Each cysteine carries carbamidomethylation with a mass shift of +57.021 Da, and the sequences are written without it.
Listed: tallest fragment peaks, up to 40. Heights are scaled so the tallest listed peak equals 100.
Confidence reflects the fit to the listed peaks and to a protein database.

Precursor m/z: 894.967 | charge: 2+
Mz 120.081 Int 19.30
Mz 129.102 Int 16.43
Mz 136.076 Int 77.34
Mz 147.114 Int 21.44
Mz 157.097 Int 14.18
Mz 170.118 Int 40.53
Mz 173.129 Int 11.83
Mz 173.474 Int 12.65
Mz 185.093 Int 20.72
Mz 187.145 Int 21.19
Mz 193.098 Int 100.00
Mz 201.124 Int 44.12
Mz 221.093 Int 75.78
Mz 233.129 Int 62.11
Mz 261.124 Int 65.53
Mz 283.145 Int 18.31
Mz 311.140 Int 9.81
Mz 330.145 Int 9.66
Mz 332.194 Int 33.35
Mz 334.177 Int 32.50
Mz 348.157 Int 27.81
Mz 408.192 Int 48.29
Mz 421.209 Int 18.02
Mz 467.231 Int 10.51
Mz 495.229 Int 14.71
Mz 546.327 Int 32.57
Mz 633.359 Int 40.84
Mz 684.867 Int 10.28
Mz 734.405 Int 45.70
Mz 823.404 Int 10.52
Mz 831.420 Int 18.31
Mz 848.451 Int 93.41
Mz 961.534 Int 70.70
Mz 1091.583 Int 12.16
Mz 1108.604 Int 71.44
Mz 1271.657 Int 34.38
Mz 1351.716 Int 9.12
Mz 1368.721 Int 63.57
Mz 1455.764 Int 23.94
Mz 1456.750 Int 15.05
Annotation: y1 (147.11) | y3 (332.19) | y4 (546.33) | y5 (633.36) | y6 (734.41) | y7 (848.45) | y8 (961.53) | y9 (1108.60) | y10 (1271.66) | y11 (1368.72) | y11 2+ (684.87) | y12 (1455.76) | b2 (221.09) | b3 (334.18) | b4 (421.21) | y1-H2O (129.10) | y7-NH3 (831.42) | y9-NH3 (1091.58) | a2 (193.10) | SP-CO internal (157.10) | IS-CO internal (173.13) | SP internal (185.09) | IS internal (201.12) | PY-CO internal (233.13) | PY internal (261.12) | YF-CO internal (283.15) | YF internal (311.14) | SPY-H2O internal (330.15) | SPY internal (348.16) | PYF internal (408.19) | SPYF internal (495.23) | imm F (120.08) | imm Y (136.08)
Proposed sequence: GYISPYFINTSK[+86.0368]GQK
Confidence in the match: probable, 90%
Mods: hydroxyisobutyrylation on K12; Elemental formula: C83H125N19O25; Monoisotopic mass: 1787.9094 Da; Explained intensity: 91%; Protein match: 60 kDa heat shock protein, mitochondrial (Hspd1, P63038); Position in protein: 222-236; Protein's organism: Mus musculus

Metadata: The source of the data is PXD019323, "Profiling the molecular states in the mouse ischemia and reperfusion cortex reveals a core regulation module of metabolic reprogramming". Taxon: Mus musculus. The digesting enzyme was trypsin. Recorded with HCD fragmentation (instrument: Q Exactive Plus).